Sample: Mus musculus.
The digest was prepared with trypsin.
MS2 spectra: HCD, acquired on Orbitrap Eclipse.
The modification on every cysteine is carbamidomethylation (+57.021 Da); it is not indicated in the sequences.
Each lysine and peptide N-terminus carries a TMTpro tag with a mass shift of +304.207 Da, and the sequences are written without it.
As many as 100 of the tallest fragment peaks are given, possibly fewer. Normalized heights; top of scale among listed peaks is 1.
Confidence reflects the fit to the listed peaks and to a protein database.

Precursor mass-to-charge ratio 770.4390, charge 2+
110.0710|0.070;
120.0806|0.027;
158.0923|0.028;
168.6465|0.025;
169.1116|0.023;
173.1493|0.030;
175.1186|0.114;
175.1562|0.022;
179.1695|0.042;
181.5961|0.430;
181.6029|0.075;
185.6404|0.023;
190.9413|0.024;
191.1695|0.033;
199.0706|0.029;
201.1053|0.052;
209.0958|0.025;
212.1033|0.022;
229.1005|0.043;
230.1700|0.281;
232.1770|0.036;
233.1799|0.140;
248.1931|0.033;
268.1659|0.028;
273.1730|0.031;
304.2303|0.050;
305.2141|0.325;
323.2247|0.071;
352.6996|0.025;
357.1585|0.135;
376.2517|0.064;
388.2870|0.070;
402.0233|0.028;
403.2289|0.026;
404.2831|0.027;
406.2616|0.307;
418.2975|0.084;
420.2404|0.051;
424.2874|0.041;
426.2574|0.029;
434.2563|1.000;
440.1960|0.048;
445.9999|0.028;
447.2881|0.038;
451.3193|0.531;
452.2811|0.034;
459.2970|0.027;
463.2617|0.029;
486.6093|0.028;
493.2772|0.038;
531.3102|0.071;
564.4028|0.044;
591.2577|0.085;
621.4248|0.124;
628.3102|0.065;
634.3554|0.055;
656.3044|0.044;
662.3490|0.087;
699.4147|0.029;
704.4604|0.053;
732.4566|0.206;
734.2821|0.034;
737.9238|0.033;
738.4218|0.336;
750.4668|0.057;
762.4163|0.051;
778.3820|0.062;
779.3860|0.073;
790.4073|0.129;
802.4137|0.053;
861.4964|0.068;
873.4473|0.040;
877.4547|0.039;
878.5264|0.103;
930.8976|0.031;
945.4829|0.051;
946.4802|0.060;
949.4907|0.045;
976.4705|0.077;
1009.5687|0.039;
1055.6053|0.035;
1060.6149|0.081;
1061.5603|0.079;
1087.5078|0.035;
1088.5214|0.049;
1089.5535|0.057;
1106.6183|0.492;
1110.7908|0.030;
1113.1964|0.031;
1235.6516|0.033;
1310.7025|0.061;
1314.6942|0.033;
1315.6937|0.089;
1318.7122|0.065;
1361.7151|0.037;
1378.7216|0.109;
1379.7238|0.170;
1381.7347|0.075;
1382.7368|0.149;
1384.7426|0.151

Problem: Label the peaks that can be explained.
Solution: intact tag at 305.2141, int. PMQ at 357.1585, a1 at 406.2616, b1 at 434.2563, y1 at 451.3193, b2 at 531.3102, y2 at 564.4028, y3 at 621.4248, a3 at 634.3554, int. PMQT[Formyl]GI at 656.3044, b3 at 662.3490, y4-H2O at 732.4566, y4 at 750.4668, a4 at 762.4163, b4 at 790.4073, y5-NH3 at 861.4964, y5 at 878.5264, b6 at 976.4705, y6 at 1009.5687, a7 at 1061.5603, b7 at 1089.5535, y7 at 1106.6183

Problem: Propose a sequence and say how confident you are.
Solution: {"EPMQT[Formyl]GIK": 0.85, "EPMQT[Formyl]GLK": 0.05}

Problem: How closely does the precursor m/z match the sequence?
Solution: Compared with the calculated m/z (770.4385), the error amounts to +0.7 ppm.

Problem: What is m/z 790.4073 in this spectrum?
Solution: The ion b4 accounts for m/z 790.4073: the first 4 residues (EPMQ), charge 1+.